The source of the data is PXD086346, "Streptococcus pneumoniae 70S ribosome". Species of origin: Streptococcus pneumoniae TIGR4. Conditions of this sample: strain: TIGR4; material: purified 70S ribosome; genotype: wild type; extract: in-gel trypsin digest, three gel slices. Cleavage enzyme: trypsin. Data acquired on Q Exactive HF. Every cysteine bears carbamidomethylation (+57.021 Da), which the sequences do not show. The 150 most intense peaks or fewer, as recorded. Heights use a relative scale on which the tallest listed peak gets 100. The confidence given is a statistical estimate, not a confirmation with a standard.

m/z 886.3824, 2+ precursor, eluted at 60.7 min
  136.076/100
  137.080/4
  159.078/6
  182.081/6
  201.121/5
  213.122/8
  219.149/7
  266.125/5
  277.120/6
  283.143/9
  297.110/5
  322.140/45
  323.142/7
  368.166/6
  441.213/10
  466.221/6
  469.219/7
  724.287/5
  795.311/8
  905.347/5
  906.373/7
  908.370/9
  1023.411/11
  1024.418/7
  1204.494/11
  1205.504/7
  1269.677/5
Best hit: TGYFVGNGAGHADDLDY (confidence 0.90)
Mods: none | Molecular formula: C78H106N20O28 | Calculated mass: 1770.7485 Da | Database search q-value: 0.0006 | Organism: Streptococcus pneumoniae
Assignments: 136.076: immonium Y, 137.080: immonium Y isotope, 159.078: b2, 182.081: y1, 266.125: int AGH, 297.110: y2, 322.140: b3, 323.142: b3 isotope, 441.213: a4, 469.219: b4, 905.347: y8, 1204.494: y12, 1205.504: y12 isotope